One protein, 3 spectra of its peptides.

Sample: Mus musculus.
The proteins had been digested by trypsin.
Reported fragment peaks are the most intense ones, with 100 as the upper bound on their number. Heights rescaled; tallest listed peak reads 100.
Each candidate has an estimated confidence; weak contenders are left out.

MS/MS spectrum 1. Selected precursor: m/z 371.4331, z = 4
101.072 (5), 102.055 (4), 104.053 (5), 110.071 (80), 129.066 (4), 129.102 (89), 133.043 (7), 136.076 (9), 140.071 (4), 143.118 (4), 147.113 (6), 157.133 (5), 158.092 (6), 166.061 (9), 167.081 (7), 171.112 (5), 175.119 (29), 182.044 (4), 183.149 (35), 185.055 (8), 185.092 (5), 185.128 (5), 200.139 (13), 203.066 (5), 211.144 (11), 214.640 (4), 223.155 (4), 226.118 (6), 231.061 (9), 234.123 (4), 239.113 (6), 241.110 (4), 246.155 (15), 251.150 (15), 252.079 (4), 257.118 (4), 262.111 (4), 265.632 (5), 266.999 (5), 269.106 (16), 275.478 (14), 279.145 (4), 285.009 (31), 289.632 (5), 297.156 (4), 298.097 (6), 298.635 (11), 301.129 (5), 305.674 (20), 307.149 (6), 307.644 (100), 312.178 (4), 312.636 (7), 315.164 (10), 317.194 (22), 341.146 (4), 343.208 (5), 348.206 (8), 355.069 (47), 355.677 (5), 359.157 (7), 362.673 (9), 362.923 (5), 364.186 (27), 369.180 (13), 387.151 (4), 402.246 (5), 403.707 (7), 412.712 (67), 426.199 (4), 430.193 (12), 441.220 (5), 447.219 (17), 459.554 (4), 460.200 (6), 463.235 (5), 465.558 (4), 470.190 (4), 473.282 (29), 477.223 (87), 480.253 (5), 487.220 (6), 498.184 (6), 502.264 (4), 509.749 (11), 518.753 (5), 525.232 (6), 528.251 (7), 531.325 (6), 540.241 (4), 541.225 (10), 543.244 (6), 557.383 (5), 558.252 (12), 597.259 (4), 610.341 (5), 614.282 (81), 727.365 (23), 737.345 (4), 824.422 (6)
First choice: AKDDQTPLHC[+57.0215]AAR
Reliability: high
Other candidates: nothing close
What each peak is: 101.07 -> immonium Q, 110.07 -> immonium H, 133.04 -> immonium C(cam), 158.09 -> y1-NH3, 175.12 -> y1, 183.15 -> int. PL-CO, 200.14 -> b2, 203.07 -> int. DD-CO, 211.14 -> int. PL, 223.16 -> int. LH-CO, 231.06 -> int. DD, 239.11 -> y4(2+), 246.16 -> y2, 251.15 -> int. LH, 275.48 -> y7(3+), 297.16 -> b3-H2O, 298.10 -> int. HC[+57.0215], 307.64 -> y5(2+), 315.16 -> b3, 317.19 -> y3, 355.68 -> y6-NH3(2+), 359.16 -> int. KDD, 364.19 -> y6(2+), 412.71 -> y7(2+), 430.19 -> b4, 460.20 -> y4-NH3, 463.24 -> y8(2+), 477.22 -> y4, 518.75 -> y9-NH3(2+), 540.24 -> b5-H2O, 541.23 -> b5-NH3, 558.25 -> b5, 597.26 -> y5-NH3, 614.28 -> y5, 727.37 -> y6, 824.42 -> y7

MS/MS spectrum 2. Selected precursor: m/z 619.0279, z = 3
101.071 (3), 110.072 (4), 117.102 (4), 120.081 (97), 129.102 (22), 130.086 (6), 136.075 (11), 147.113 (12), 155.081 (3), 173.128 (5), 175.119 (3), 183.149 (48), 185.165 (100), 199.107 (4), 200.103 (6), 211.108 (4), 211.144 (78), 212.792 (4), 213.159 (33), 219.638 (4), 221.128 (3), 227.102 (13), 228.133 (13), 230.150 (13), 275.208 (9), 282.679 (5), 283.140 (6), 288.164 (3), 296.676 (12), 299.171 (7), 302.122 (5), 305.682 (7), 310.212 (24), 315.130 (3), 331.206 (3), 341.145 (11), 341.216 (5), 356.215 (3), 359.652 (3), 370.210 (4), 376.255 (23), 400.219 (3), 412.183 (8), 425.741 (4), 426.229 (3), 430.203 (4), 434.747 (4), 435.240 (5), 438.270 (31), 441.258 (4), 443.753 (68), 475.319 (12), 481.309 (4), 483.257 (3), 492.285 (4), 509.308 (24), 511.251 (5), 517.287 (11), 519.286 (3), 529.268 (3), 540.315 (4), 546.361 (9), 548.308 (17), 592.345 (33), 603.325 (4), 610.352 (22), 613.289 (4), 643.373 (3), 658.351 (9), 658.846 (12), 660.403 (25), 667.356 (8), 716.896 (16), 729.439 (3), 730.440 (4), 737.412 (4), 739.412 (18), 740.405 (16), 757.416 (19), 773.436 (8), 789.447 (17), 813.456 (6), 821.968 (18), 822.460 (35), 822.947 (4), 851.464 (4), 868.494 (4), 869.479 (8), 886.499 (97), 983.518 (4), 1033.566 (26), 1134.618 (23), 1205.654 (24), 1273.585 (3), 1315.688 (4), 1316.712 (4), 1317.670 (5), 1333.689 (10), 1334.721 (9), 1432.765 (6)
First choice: LVPLVQATFPENAVTKK
Reliability: high
Other candidates: nothing close
What each peak is: 101.07 -> immonium Q, 120.08 -> immonium F, 129.10 -> y1-H2O, 130.09 -> y1-NH3, 147.11 -> y1, 183.15 -> int. PL-CO, 185.17 -> a2, 199.11 -> int. PE-CO, 200.10 -> int. QA, 211.14 -> int. PL, 213.16 -> b2, 227.10 -> int. PE, 228.13 -> int. VQ, 230.15 -> int. TK, 275.21 -> y2, 299.17 -> int. VQA, 310.21 -> b3, 315.13 -> int. ENA, 341.15 -> int. PEN, 341.22 -> int. LVQ, 376.26 -> y3, 400.22 -> int. VQAT, 412.18 -> int. PENA, 434.75 -> y8-H2O(2+), 435.24 -> y8-NH3(2+), 438.27 -> int. PLVQ, 443.75 -> y8(2+), 475.32 -> y4, 509.31 -> int. PLVQA, 511.25 -> int. PENAV, 517.29 -> y9(2+), 546.36 -> y5, 548.31 -> y15(3+), 603.33 -> y11(2+), 610.35 -> int. PLVQAT, 643.37 -> y6-NH3, 658.35 -> y12-H2O(2+), 658.85 -> y12-NH3(2+), 660.40 -> y6, 667.36 -> y12(2+), 716.90 -> y13(2+), 773.44 -> y14(2+), 789.45 -> y7, 813.46 -> y15-NH3(2+), 821.97 -> y15(2+), 868.49 -> y8-H2O, 869.48 -> y8-NH3, 886.50 -> y8, 1033.57 -> y9, 1134.62 -> y10, 1205.65 -> y11, 1315.69 -> y12-H2O, 1432.77 -> y13

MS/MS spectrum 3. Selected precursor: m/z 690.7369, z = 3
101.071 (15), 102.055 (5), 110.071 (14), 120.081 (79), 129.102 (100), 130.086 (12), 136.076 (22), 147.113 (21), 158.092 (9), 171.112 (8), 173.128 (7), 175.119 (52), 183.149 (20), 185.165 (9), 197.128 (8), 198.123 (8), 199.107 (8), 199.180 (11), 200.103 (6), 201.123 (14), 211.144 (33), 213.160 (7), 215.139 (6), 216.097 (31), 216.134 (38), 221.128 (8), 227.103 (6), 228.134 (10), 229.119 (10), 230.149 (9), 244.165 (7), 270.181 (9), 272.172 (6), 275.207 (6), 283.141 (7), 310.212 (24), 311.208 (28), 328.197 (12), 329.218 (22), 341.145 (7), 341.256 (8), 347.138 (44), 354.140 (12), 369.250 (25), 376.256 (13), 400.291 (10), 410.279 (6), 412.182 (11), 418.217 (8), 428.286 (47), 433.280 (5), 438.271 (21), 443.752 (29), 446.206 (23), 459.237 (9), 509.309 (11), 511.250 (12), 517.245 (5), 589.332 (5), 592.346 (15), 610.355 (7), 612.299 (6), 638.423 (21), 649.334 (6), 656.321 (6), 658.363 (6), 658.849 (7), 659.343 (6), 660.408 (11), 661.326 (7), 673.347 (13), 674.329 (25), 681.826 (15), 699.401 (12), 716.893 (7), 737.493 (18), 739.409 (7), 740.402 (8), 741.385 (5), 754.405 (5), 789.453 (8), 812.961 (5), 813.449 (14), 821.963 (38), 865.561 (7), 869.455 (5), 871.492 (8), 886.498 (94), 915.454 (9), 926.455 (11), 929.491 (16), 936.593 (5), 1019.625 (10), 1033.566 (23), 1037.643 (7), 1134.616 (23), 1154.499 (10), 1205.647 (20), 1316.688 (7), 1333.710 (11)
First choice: SKLVPLVQATFPENAVTKK
Reliability: high
Other candidates: nothing close
What each peak is: 101.07 -> immonium Q, 102.06 -> immonium E, 120.08 -> immonium F, 129.10 -> y1-H2O, 130.09 -> y1-NH3, 147.11 -> y1, 171.11 -> int. AV, 173.13 -> int. VT-CO, 183.15 -> int. PL-CO, 185.17 -> int. LV-CO, 197.13 -> int. VP, 198.12 -> b2-H2O, 199.11 -> b2-NH3, 200.10 -> int. QA, 201.12 -> int. VT, 211.14 -> int. PL, 213.16 -> int. LV, 216.13 -> b2, 227.10 -> int. PE, 228.13 -> int. VQ, 230.15 -> int. TK, 275.21 -> y2, 310.21 -> int. LVP, 311.21 -> b3-H2O, 329.22 -> b3, 341.15 -> int. PEN, 341.26 -> int. KLV, 369.25 -> b7(2+), 376.26 -> y3, 400.29 -> a4, 410.28 -> b4-H2O, 412.18 -> int. PENA, 428.29 -> b4, 433.28 -> b8(2+), 438.27 -> int. PLVQ, 443.75 -> y8(2+), 509.31 -> int. PLVQA, 511.25 -> int. PENAV, 610.36 -> int. PLVQAT, 612.30 -> int. PENAVT, 638.42 -> b6, 658.85 -> y12-NH3(2+), 660.41 -> y6, 716.89 -> y13(2+), 737.49 -> b7, 754.41 -> b14-NH3(2+), 789.45 -> y7, 812.96 -> y15-H2O(2+), 813.45 -> y15-NH3(2+), 821.96 -> y15(2+), 871.49 -> y16(2+), 886.50 -> y8, 936.59 -> b9, 1019.63 -> b10-H2O, 1033.57 -> y9, 1037.64 -> b10, 1134.62 -> y10, 1205.65 -> y11, 1316.69 -> y12-NH3, 1333.71 -> y12

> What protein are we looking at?
Ankyrin-1 (Ank1, Q02357).